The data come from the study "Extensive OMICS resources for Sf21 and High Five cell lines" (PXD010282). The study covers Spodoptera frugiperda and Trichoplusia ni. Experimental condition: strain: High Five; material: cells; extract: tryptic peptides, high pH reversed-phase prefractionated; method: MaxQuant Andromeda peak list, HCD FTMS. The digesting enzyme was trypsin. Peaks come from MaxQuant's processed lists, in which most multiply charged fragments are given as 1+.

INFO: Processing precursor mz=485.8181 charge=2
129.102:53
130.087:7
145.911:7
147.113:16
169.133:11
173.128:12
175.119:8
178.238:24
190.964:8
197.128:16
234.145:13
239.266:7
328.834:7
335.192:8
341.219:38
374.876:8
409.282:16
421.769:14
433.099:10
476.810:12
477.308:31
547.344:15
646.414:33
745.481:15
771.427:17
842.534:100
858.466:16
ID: KPVVLVTSK [firm]
Modified residues: none; Chemical formula: C45H83N11O12; Mass error: -0.6 ppm; Intensity explained: 69%; Measured neutral mass: 969.622 Da; Stretches of unproven order: L5-V6
Peak identities:
* 147.11 = y1
* 234.15 = y2
* 335.19 = y3
* 547.34 = y5
* 646.41 = y6
* 745.48 = y7
* 842.53 = y8
* 421.77 = y8++
* 129.10 = y1-H2O
* 130.09 = y1-NH3
* 476.81 = precursor-H2O++
* 477.31 = precursor-NH3++
* 169.13 = int. PV-CO
* 197.13 = int. PV
* 409.28 = int. PVVL